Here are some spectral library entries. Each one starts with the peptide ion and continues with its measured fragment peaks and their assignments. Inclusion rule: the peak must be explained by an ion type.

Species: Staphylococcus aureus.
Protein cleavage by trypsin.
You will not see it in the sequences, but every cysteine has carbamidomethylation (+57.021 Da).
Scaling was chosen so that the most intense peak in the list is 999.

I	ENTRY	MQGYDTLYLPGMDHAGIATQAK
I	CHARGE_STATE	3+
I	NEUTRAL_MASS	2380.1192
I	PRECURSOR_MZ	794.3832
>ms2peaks
- 218.151 82 y2
- 243.080 162 b2-NH3
- 249.160 73 internal LY-CO
- 260.107 413 b2
- 277.154 89 internal LY
- 312.156 88 internal DTL-H2O
- 317.128 216 b3
- 329.182 62 y3-NH3
- 330.164 98 internal DTL
- 378.202 93 internal TLY
- 401.149 79 internal PGMD
- 437.166 66 internal GYDT
- 447.257 52 y4
- 493.231 91 internal YDTL
- 518.296 86 y5
- 600.299 69 y12++
- 648.822 807 y13++
- 688.399 149 y7
- 705.364 221 y14++
- 759.438 127 y8
- 786.895 124 y15++
- 843.439 57 y16++
- 893.964 54 y17++
- 896.501 132 y9
- 951.466 74 y18++
- 1011.532 77 y10
- 1061.527 77 y20++
- 1199.572 146 y12
- 1278.626 71 y13-H2O
- 1296.639 999 y13
- 1409.715 156 y14
- 1572.786 99 y15
ID confidence: firm, 99%